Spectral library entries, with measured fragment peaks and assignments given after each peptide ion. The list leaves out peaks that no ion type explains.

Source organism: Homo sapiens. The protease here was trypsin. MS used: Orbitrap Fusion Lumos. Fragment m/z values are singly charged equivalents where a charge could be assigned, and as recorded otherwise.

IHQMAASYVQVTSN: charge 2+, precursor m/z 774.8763
• pico 110.071 intens. 17 (Imm-H)
• pico 133.061 intens. 50 (y1)
• pico 136.075 intens. 52 (Imm-Y)
• pico 189.088 intens. 39 (int. TS)
• pico 202.083 intens. 20 (y2-H2O)
• pico 203.066 intens. 27 (y2-NH3)
• pico 220.093 intens. 62 (y2)
• pico 228.135 intens. 30 (int. VQ)
• pico 251.153 intens. 38 (b2)
• pico 321.141 intens. 42 (y3)
• pico 379.212 intens. 39 (b3)
• pico 510.251 intens. 34 (b4)
• pico 581.290 intens. 23 (b5)
• pico 652.321 intens. 41 (b6)
• pico 721.351 intens. 50 (b7-H2O)
• pico 739.356 intens. 26 (b7)
• pico 884.412 intens. 59 (b8-H2O)
• pico 902.423 intens. 100 (b8)
• pico 1001.501 intens. 52 (b9)
• pico 1129.547 intens. 33 (b10)
Assignment confidence: 99%